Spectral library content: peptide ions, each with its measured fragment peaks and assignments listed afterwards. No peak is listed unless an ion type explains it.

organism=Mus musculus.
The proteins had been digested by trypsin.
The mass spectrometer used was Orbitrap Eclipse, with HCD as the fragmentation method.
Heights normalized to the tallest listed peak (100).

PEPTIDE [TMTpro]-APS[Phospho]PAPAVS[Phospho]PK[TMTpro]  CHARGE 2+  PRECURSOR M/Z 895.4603
```
305.214/42% = whole tag
337.187/6% = internal PAPA
348.256/24% = a1
376.251/100% = b1
442.780/21% = y6-H3PO4^2
451.320/35% = y1
542.326/35% = b3-H3PO4
548.373/69% = y2
617.394/12% = y3-H3PO4
710.415/15% = b5-H3PO4
716.462/15% = y4-H3PO4
808.391/7% = b5
846.470/9% = p-H3PO4^2
884.552/60% = y6-H3PO4
1052.642/24% = y8-H3PO4
```
Conf.: almost certain, 99%

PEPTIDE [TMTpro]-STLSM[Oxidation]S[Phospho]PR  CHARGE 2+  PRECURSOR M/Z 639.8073
```
175.119/18% = y1
255.145/6% = y2-NH3
272.172/100% = y2
305.214/6% = whole tag
392.246/9% = b1
493.294/8% = b2
578.383/6% = a3
590.819/89% = p-H3PO4^2
606.378/14% = b3
607.809/11% = p-CH4SO^2
665.415/6% = a4
693.410/15% = b4
909.466/16% = b6-H3PO4
```
Conf.: almost certain, 99%

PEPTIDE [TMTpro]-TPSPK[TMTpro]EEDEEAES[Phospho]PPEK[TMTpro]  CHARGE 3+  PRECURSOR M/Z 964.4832
```
305.214/29% = whole tag
378.267/11% = a1
387.738/9% = y4^2
406.262/54% = b1
451.320/31% = y1
562.351/6% = a3
580.362/9% = y2
590.347/12% = b3
624.877/5% = b6^2
677.415/40% = y3
746.910/14% = b8^2
774.467/100% = y4
811.431/6% = b9^2
843.488/15% = y5-H3PO4
875.952/11% = b10^2
911.471/8% = b11^2
931.824/22% = p-H3PO4^3
972.532/9% = y6-H3PO4
975.991/8% = b12^2
1010.503/26% = b13-H3PO4^2
1043.568/5% = y7-H3PO4
1102.562/4% = y14-H3PO4^2
1194.605/9% = y16-H3PO4^2
1301.652/5% = y9-H3PO4
1416.677/5% = y10-H3PO4
```
Conf.: almost certain, 99%

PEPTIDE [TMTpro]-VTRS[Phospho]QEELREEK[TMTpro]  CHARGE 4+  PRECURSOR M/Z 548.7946
```
305.215/19% = whole tag
331.220/12% = b3^2
365.731/15% = b4-H3PO4^2
404.283/14% = b1
451.321/19% = y1
489.799/31% = y5^2
524.301/61% = p-H3PO4^4
524.552/100% = p-H3PO4^4 isotope
544.543/8% = p-NH3^4
554.320/7% = y6^2
558.803/9% = b7-H3PO4^2
580.363/9% = y2
607.791/11% = b7^2
618.842/7% = y7^2
682.871/9% = y8^2
709.406/9% = y3
717.382/8% = y9-H3PO4^2
717.883/9% = y9-H3PO4^2 isotope
```
Conf.: almost certain, 98%